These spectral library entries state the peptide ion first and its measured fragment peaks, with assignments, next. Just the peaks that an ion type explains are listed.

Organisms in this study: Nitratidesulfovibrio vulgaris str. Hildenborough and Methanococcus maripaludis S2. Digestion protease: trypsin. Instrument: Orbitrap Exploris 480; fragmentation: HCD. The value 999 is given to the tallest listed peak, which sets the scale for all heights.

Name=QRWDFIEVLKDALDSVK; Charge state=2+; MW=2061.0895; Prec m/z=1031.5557
mz[129.10]=118 "y1-H2O"
mz[333.22]=147 "y3"
mz[448.24]=66 "y4"
mz[561.33]=41 "y5"
mz[586.27]=188 "b4"
mz[632.37]=169 "y6"
mz[747.39]=89 "y7"
mz[751.40]=44 "b12²⁺"
mz[846.43]=81 "b6"
mz[865.44]=88 "b14²⁺"
mz[875.49]=52 "y8"
mz[949.50]=93 "b16-H2O²⁺"
mz[958.50]=131 "b16²⁺"
mz[975.47]=100 "b7"
mz[988.57]=70 "y9"
mz[1022.56]=527 "parent-H2O²⁺"
mz[1023.04]=999 "parent-NH3²⁺"
mz[1074.54]=133 "b8"
mz[1187.63]=159 "b9"
mz[1315.72]=78 "b10"
mz[1430.76]=128 "b11"
mz[1729.89]=49 "b14"
$$$$
Certainty: very high

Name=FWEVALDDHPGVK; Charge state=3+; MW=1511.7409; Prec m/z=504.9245
mz[110.07]=73 "immonium H"
mz[120.08]=999 "immonium F"
mz[129.10]=118 "y1-H2O"
mz[130.09]=63 "y1-NH3"
mz[143.12]=64 "int(VA-CO)"
mz[147.11]=86 "y1"
mz[159.09]=236 "immonium W"
mz[171.11]=71 "int(VA)"
mz[201.12]=494 "int(EV-CO)"
mz[229.12]=178 "int(EV)"
mz[282.15]=65 "int(EVA-H2O)"
mz[300.16]=128 "int(EVA)"
mz[306.16]=568 "a2"
mz[316.13]=190 "int(WE)"
mz[334.16]=351 "b2"
mz[384.19]=75 "y7²⁺"
mz[400.26]=539 "y4"
mz[440.73]=187 "y8²⁺"
mz[463.20]=125 "b3"
mz[476.25]=265 "y9²⁺"
mz[525.79]=123 "y10²⁺"
mz[537.32]=153 "y5"
mz[581.30]=225 "y11-H2O²⁺"
mz[590.31]=86 "y11²⁺"
mz[652.34]=208 "y6"
mz[767.37]=664 "y7"
mz[880.46]=413 "y8"
mz[951.49]=659 "y9"
mz[1050.56]=156 "y10"
$$$$
Certainty: very high